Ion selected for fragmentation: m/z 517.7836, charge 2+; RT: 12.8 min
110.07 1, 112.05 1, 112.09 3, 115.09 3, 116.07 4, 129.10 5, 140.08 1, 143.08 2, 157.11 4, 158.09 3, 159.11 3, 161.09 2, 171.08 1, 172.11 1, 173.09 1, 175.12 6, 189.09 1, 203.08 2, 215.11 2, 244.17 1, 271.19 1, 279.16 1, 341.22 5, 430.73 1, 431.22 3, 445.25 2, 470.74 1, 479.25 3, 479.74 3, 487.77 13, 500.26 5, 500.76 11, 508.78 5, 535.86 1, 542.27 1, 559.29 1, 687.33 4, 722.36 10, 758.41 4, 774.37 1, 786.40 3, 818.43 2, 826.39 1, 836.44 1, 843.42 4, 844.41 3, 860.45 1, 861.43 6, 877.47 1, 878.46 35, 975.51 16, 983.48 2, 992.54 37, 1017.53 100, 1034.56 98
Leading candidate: RRYNGGVGR [99%]
Formula: C42H71N19O12
Monoisotopic mass: 1033.5530 Da
Precursor mass error: -0.3 ppm
Intensity explained: 44%
Protein: Large ribosomal subunit protein uL22 (RPL17, P18621)
Position in protein: 61-69
Neutral mass: 1033.553 Da
Interpreted peaks: 112.09 (imm. R-NH3), 157.11 (y1-H2O), 158.09 (y1-NH3), 175.12 (y1), 215.11 (y2-NH3), 430.73 (b8++), 431.22 (y8-NH3++), 445.25 (y5), 508.78 (precursor-H2O++), 542.27 (y6-NH3), 559.29 (y6), 687.33 (b6-NH3), 722.36 (y7), 786.40 (b7-NH3), 843.42 (b8-NH3), 860.45 (b8), 861.43 (y8-NH3), 878.46 (y8), 1034.56 (precursor)

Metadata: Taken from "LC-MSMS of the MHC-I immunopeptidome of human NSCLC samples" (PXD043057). The sample under study is from Homo sapiens. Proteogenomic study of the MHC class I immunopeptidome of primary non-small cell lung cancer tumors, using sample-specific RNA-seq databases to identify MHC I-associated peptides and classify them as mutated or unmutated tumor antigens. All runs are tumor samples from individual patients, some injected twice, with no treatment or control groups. The sample: material: lung tumor tissue; clinical group: non-small cell lung carcinoma; extract: MHC class I immunoprecipitation (W6/32), eluted peptides. Peptides analyzed as is, no protease digest. Tandem mass spectra were obtained on orbitrap.